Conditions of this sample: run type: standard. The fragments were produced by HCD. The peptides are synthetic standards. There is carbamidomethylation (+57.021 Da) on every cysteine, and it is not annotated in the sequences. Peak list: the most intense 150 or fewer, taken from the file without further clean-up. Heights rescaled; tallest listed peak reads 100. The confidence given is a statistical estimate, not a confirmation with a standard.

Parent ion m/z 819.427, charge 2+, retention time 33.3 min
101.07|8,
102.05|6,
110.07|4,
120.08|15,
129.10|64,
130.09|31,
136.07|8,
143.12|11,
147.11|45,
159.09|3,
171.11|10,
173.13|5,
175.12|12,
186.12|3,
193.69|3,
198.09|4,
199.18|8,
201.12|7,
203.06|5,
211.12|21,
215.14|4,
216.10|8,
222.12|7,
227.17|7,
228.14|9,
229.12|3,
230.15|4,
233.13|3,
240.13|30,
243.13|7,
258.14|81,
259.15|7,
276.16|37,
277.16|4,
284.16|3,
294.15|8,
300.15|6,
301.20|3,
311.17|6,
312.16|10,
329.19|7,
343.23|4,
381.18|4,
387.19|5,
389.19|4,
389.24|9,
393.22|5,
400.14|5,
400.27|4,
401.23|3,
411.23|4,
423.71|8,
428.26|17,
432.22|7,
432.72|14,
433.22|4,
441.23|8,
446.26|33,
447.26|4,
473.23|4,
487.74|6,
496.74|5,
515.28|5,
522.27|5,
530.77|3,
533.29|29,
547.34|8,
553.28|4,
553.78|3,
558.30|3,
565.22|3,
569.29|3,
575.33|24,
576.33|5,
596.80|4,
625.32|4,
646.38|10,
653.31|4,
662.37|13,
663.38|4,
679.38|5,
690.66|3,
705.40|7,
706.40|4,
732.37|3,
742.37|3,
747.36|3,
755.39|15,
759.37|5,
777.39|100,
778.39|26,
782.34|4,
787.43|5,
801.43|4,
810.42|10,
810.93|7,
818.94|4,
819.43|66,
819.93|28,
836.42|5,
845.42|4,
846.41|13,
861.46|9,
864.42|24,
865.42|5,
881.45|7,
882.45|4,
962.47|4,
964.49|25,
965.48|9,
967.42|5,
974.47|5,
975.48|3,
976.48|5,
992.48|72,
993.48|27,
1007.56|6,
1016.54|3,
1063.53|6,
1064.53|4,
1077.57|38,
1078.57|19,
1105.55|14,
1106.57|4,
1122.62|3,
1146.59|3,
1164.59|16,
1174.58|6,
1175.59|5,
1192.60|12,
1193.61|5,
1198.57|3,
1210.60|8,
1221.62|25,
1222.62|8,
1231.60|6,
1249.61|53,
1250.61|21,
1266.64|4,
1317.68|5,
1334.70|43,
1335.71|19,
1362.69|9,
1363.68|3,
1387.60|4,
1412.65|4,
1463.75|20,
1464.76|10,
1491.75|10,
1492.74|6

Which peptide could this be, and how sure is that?
ARTVFSDSQLSGLEK 99%

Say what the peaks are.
{"777.39": "b7", "258.14": "y2-H2O", "992.48": "b9", "819.43": "parent²⁺", "129.10": "y1-H2O", "1249.61": "b12", "147.11": "y1", "1334.70": "a13", "1077.57": "a10", "276.16": "y2", "446.26": "y4", "130.09": "y1-NH3", "533.29": "y5", "819.93": "parent²⁺ isotope", "993.48": "b9 isotope", "778.39": "b7 isotope", "1221.62": "a12", "964.49": "a9", "864.42": "b8", "575.33": "b5", "211.12": "b2-NH3", "1250.61": "b12 isotope", "1463.75": "a14", "1078.57": "a10 isotope", "1335.71": "a13 isotope", "428.26": "b4", "1164.59": "a11", "120.08": "Imm-F", "1105.55": "b10", "432.72": "b8²⁺", "662.37": "b6", "846.41": "b8-H2O", "1192.60": "b11", "143.12": "internal GL-CO", "1464.76": "a14 isotope", "312.16": "b3-NH3", "646.38": "y6", "171.11": "internal GL", "810.42": "parent-H2O²⁺", "1491.75": "b14", "1362.69": "b13", "861.46": "y8", "228.14": "b2", "389.24": "y3", "1222.62": "a12 isotope", "547.34": "a5", "216.10": "internal SQ", "1210.60": "y11", "101.07": "Imm-Q", "423.71": "b8-H2O²⁺", "243.13": "internal LE", "259.15": "y2-H2O isotope", "329.19": "b3", "201.12": "internal TV", "1231.60": "b12-H2O", "1174.58": "b11-H2O", "300.15": "internal GLE", "487.74": "b9-H2O²⁺", "1063.53": "y10", "1492.74": "b14 isotope", "102.05": "Imm-E", "1175.59": "b11-H2O isotope", "865.42": "b8 isotope", "1193.61": "b11 isotope", "974.47": "b9-H2O", "836.42": "a8", "387.19": "internal SGLE", "976.48": "y9", "173.13": "internal TV-CO", "515.28": "y5-H2O", "576.33": "b5 isotope", "759.37": "b7-H2O", "496.74": "b9²⁺", "203.06": "internal SD", "400.27": "a4", "553.28": "b10²⁺", "447.26": "y4 isotope", "389.19": "b7²⁺", "1106.57": "b10 isotope", "411.23": "b4-NH3", "277.16": "y2 isotope", "198.09": "internal SQ-H2O", "663.38": "b6 isotope", "625.32": "b12²⁺", "215.14": "internal LE-CO", "433.22": "b8²⁺ isotope", "1064.53": "y10 isotope", "596.80": "b11²⁺", "558.30": "b5-NH3", "553.78": "b10²⁺ isotope", "301.20": "a3"}

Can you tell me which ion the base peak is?
It is b7 at m/z 777.39: the first 7 residues (ARTVFSD), charge 1+.

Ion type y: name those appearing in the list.
y1, y2, y3, y4, y5, y6, y8, y9, y10 and y11.

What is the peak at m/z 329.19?
m/z 329.19 is b3: the first 3 residues (ART), charge 1+.

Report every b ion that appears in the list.
b2, b3, b4, b5, b6, b7, b8, b9, b10, b11, b12, b13 and b14.